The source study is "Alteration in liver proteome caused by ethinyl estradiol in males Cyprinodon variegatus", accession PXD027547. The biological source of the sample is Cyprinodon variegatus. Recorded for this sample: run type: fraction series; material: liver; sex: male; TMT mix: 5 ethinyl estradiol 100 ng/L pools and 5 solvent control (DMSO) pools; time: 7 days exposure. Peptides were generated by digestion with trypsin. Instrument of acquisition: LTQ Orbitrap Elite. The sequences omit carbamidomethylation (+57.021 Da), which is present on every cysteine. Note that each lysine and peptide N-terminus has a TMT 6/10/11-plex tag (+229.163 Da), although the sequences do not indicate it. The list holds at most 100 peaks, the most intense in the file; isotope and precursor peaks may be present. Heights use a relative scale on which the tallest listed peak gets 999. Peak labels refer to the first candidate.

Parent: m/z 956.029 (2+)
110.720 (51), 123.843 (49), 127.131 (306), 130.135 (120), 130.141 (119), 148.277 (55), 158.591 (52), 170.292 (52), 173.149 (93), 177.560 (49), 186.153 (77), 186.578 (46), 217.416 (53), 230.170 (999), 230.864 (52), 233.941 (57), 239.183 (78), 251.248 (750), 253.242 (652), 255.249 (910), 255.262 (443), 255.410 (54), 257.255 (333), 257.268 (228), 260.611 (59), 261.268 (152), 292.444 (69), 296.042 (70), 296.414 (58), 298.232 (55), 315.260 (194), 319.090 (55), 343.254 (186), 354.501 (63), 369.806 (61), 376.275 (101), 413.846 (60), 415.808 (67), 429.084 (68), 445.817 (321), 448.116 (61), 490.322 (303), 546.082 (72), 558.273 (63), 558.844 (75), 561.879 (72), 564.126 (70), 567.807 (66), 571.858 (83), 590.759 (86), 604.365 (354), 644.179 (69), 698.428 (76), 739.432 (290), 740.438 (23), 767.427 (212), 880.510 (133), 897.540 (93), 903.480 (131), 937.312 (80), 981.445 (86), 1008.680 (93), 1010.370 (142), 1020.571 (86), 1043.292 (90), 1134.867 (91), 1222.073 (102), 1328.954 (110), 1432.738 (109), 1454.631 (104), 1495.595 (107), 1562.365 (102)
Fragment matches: 376.275 y1; 903.480 y6; 343.254 b1; 490.322 b2; 604.365 b3; 767.427 b4; 880.510 b5; 315.260 a1; 739.432 a4; 230.170 intact tag; 127.131 reporter; 130.135 reporter; 130.141 reporter; 740.438 a4 isotope
Rank 1: LFNYIQGNNQNK
How sure: 0.99
Molecular formula: C80[13C]8H137N21[15N]2O24
Theoretical neutral mass: 1910.0416 Da
Explained intensity: 32%
Backbone bonds with an ion: 7 of 11
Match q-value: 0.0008
From protein: Heme binding protein 2 (A0A3Q2G4X8)
Position in protein: 60-71
Order not fixed by the main ion series: G7-N11